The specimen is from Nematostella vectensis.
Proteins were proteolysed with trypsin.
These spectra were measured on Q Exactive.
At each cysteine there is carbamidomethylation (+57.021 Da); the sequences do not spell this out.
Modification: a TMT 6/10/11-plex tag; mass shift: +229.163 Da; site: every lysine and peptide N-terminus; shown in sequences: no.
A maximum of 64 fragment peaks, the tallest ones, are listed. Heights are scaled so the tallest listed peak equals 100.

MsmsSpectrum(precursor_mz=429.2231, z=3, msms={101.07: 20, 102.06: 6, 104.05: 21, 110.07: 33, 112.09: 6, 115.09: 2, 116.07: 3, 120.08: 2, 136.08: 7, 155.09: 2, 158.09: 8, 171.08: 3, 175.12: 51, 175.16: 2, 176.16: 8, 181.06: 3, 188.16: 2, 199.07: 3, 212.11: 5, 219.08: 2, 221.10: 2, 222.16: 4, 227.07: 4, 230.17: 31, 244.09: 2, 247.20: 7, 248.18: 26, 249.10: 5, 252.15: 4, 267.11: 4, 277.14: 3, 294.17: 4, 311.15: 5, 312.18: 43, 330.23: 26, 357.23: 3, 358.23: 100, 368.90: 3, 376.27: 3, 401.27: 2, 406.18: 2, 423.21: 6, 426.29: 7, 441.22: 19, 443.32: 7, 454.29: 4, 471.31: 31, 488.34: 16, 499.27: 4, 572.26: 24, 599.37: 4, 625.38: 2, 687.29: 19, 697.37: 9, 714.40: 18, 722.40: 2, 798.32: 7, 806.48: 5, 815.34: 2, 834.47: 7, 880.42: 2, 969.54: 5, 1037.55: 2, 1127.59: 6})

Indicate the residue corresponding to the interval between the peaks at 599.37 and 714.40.
The gap is 115.03, which matches aspartate (D), residue mass 115.03.

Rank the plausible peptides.
QLQDMEHR - 0.99

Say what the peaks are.
  358.23 b1
  175.12 y1
  312.18 y2
  110.07 imm(H)
  471.31 b2
  230.17 intact tag
  330.23 a1
  572.26 y4
  104.05 imm(M)
  101.07 imm(Q)
  687.29 y5
  441.22 y3
  714.40 b4
  697.37 b4-NH3
  158.09 y1-NH3
  798.32 y6-NH3
  443.32 a2
  423.21 y3-H2O
  112.09 imm(R-NH3)
  102.06 imm(E)
  249.10 internal EH-H2O
  212.11 y3-H2O^2+
  599.37 b3
  267.11 internal EH
  454.29 b2-NH3
  294.17 y2-H2O
  815.34 y6
  244.09 internal QD